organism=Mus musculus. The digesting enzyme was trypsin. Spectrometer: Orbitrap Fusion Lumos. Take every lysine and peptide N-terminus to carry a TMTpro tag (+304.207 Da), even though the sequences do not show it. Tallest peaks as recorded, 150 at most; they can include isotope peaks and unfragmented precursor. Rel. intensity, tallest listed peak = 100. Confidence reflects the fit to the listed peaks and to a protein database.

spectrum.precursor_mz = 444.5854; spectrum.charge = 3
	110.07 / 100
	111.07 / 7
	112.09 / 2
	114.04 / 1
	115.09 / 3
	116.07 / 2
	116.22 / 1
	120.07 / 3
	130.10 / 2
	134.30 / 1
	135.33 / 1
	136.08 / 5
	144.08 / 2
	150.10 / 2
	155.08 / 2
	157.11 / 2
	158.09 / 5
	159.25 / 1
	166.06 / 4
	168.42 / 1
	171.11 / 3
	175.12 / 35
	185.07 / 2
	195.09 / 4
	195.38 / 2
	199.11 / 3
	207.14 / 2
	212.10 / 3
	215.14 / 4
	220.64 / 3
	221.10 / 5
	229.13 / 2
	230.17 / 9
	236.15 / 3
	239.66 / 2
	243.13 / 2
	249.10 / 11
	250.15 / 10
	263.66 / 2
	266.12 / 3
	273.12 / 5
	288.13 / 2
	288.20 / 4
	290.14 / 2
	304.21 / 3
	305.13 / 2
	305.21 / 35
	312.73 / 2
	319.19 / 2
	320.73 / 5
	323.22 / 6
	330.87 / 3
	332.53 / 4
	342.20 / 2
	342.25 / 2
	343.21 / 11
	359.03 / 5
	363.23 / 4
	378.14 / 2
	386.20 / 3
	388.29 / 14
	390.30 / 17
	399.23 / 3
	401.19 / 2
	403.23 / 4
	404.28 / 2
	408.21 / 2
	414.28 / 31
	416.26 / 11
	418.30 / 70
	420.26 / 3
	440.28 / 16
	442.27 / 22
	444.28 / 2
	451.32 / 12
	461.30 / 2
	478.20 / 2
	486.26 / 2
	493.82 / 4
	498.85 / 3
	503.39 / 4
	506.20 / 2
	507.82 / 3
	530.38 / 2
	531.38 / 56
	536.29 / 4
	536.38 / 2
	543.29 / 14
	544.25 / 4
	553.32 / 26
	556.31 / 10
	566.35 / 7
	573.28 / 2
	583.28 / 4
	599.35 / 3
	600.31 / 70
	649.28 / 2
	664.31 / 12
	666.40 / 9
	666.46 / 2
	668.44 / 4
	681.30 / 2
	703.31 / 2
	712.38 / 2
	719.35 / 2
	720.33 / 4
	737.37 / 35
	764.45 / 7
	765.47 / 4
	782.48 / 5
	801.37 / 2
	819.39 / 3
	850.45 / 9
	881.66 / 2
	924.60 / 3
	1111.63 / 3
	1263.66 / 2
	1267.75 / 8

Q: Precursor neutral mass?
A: 1330.734 Da, where the mass equals 3 times (m/z − 1.00728).

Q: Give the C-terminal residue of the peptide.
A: Arginine, written R.

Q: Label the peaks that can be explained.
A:
175.12	y1 +R
290.14	y2 +D
403.23	y3 +I
664.31	y6 +GGM[Oxidation]
801.37	y7 +H
401.19	y7^2
418.30	b1 +I
531.38	b2 +L
668.44	b3 +H
363.23	b4^2 +G
782.48	b5 +G
157.11	y1-H2O
158.09	y1-NH3
273.12	y2-NH3
386.20	y3-NH3
486.26	y4-CH4SO
543.29	y5-CH4SO
600.31	y6-CH4SO
737.37	y7-CH4SO
850.45	y8-CH4SO
390.30	a1
503.39	a2
110.07	imm H
112.09	imm R-NH3
305.21	cleaved tag
111.07	imm H+i

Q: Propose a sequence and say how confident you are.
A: ILHGGM[Oxidation]IDR (prob. 99%)

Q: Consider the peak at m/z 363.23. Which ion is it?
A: That peak, m/z 363.23, is b4^2: the first 4 residues (ILHG), charge 2+.

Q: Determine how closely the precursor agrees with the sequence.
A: Taking 444.5857 as the calculated m/z, the error equals -0.6 ppm.